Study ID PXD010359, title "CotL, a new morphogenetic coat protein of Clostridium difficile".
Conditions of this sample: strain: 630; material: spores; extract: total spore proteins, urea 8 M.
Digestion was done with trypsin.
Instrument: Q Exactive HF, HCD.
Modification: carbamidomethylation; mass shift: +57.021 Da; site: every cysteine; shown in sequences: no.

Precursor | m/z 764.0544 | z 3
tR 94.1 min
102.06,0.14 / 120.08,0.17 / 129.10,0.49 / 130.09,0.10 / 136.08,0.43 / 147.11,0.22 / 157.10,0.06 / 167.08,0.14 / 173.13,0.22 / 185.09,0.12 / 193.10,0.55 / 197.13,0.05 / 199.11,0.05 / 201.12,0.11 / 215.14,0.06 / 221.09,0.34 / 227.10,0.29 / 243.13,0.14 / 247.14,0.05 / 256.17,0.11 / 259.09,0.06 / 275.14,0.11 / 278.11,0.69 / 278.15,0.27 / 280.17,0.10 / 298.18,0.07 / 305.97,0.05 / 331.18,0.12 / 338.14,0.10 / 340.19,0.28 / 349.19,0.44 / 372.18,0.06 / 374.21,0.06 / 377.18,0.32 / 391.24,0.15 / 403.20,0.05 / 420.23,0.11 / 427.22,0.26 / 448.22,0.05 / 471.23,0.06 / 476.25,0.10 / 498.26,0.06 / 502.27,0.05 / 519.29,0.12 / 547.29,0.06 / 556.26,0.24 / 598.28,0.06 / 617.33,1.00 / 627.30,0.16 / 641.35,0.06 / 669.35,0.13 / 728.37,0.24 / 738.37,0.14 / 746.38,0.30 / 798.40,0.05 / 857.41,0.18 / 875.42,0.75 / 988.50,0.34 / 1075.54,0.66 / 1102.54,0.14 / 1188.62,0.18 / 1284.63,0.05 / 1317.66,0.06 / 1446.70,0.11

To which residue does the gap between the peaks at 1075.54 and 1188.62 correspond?
Observed difference: 113.08. Matching residue: leucine or isoleucine (L/I). Residue mass: 113.08.

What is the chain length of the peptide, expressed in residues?
It has 21 residues.

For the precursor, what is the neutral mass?
2289.141 Da, obtained as 3 × (m/z − 1.00728).

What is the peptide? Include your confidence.
GYGVVAPSLEELSLEEPEIMK, probability 0.99

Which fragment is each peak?
617.33: y5; 875.42: y7; 278.11: b3; 1075.54: y9; 193.10: a2; 129.10: y1-H2O; 349.19: a4; 136.08: immonium Y; 988.50: y8; 221.09: b2; 377.18: b4; 746.38: y6; 227.10: internal EP; 340.19: internal PEI; 278.15: y2; 427.22: internal PSLE; 728.37: y6-H2O; 556.26: internal PSLEE; 173.13: internal SL-CO; 147.11: y1; 857.41: y7-H2O; 1188.62: y10; 391.24: y3; 102.06: immonium E; 167.08: internal PS-H2O; 243.13: internal LE; 1102.54: b11; 669.35: internal PSLEEL; 185.09: internal PS; 519.29: a6; 256.17: internal GVV; 1446.70: y12; 201.12: internal SL; 130.09: y1-NH3; 476.25: b5; 280.17: internal PSL-H2O; 298.18: internal PSL; 372.18: internal LEE; 215.14: internal LE-CO; 157.10: internal GV; 471.23: internal PEIM; 259.09: internal EE; 547.29: b6; 1317.66: y11; 502.27: y4-H2O; 199.11: internal EP-CO

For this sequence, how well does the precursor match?
Against the calculated m/z of 764.0556, the error is -1.6 ppm.

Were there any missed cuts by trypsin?
No.

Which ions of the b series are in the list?
b2, b3, b4, b5, b6 and b11.